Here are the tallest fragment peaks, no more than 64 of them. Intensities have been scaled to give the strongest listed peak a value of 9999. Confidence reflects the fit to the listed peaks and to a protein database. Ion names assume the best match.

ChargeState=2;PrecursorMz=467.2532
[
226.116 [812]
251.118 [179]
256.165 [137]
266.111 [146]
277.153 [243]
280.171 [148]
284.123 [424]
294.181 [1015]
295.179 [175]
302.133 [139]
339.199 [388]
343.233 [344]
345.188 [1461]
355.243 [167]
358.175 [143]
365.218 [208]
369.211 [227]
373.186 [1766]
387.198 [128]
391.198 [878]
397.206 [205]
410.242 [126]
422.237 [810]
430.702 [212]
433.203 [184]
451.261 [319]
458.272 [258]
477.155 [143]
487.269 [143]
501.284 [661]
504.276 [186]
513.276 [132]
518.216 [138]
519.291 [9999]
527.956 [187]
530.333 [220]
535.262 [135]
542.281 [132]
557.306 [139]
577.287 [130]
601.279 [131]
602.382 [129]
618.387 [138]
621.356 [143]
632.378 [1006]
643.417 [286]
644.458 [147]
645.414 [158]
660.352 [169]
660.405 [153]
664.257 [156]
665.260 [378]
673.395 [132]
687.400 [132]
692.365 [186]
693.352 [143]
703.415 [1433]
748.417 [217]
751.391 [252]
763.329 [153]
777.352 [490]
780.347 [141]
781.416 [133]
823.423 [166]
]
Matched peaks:
294.18  y2 +FK
365.22  y3 +A
422.24  y4 +G
519.29  y5 +P
632.38  y6 +L
703.42  y7 +A
302.13  b3 +ETA
277.15  y2-NH3
284.12  b3-H2O
397.21  b4-H2O
339.20  int ALPG
373.19  int PGAF
Candidate peptides: {"ETALPGAFK": "99%"}
Elemental formula: C43H68N10O13
Error: -5.2 ppm
Share of listed intensity explained: 58%
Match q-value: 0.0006
Protein match: Myosin-9 (MYH9, P35579)
Taxon: Homo sapiens
Neutral mass: 932.492 Da
Termini: one end was not made by the enzyme
Stretches of unproven order: E1-T2, F8-K9

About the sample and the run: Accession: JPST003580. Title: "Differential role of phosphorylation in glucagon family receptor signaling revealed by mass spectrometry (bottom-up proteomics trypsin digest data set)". The sample is from Homo sapiens. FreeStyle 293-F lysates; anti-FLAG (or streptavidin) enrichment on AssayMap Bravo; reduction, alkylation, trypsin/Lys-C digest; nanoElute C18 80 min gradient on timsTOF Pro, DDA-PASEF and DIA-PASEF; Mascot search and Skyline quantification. Recorded for this sample: strain: FreeStyle 293-F; material: cells; treatment: glucagon (1-29); dose: 1 µM; time: 10 min. The proteins underwent trypsin digestion.